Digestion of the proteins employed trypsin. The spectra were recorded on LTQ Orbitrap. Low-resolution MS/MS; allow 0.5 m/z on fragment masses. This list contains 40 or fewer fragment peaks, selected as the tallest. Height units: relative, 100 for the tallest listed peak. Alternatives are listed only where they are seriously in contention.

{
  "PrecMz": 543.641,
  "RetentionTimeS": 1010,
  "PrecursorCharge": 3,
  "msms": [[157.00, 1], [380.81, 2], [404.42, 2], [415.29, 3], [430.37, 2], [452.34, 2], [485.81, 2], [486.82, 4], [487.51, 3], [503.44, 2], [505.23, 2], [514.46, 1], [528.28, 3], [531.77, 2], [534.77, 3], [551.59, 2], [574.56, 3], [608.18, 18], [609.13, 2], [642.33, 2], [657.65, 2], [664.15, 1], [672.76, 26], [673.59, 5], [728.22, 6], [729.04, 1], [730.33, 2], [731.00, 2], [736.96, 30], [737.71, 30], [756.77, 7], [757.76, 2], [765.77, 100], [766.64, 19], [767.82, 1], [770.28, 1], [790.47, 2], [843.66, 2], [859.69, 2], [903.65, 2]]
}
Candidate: VGEEIEIVGIKDTVK, probability 0.99
PTMs: none | Theoretical neutral mass: 1627.9033 Da | Matched intensity: 60% | Source protein: Elongation factor Tu (tuf_2, A0AA86M971) | Neutral mass: 1627.901 Da
Peak annotations:
* 765.77 = y14++
* 736.96 = y13++
* 672.76 = y12++
* 608.18 = y11++
* 486.82 = y9++
* 528.28 = b5
* 415.29 = b4